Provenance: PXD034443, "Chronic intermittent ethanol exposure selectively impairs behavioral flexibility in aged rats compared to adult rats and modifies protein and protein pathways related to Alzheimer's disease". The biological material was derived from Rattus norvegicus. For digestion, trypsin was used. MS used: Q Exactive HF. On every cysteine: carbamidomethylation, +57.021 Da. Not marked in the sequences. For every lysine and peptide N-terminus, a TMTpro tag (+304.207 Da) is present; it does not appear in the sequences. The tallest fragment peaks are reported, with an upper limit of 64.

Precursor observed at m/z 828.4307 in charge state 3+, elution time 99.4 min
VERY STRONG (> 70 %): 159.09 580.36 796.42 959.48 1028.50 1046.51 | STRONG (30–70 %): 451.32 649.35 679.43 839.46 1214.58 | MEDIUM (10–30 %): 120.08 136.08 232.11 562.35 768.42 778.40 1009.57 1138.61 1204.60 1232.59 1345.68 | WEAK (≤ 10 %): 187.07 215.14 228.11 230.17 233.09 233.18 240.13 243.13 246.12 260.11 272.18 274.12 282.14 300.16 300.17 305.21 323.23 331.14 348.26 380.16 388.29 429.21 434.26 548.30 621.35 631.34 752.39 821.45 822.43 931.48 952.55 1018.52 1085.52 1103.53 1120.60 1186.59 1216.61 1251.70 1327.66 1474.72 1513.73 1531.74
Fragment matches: 451.32 y(1), 580.36 y(2), 679.43 y(3), 839.46 y(4), 952.55 y(5), 1009.57 y(6), 1138.61 y(7), 1251.70 y(8), 434.26 b(1), 548.30 b(2), 649.35 b(3), 796.42 b(4), 959.48 b(5), 1046.51 b(6), 1232.59 b(7), 1345.68 b(8), 1474.72 b(9), 1531.74 b(10), 562.35 y(2)-H2O, 821.45 y(4)-H2O, 1120.60 y(7)-H2O, 631.34 b(3)-H2O, 778.40 b(4)-H2O, 1028.50 b(6)-H2O, 1214.58 b(7)-H2O, 1327.66 b(8)-H2O, 1513.73 b(10)-H2O, 621.35 a(3), 768.42 a(4), 931.48 a(5), 1018.52 a(6), 1204.60 a(7), 822.43 precursor-H2O+++, 187.07 int. EG, 215.14 int. LE-CO, 232.11 int. CV-CO, 243.13 int. LE, 246.12 int. SW-CO, 260.11 int. CV, 272.18 int. WL-CO, 274.12 int. SW, 282.14 int. LEG-H2O, 300.16 int. LEG, 300.17 int. WL, 331.14 int. GLC, 429.21 int. WLE, 120.08 F immonium, 136.08 Y immonium, 159.09 W immonium, 305.21 intact tag
Top candidate: ENTFYSWLEGLCVEK - high, 99%
Elemental formula: C101[13C]14H173N21[15N]4O33S
Monoisotopic mass: 2482.2699 Da
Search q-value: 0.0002
Protein: ERO1-like protein alpha (Ero1a, Q8R4A1)
Position in protein: 226-240
Precursor neutral mass: 2482.270 Da
Residues the ladder does not order: none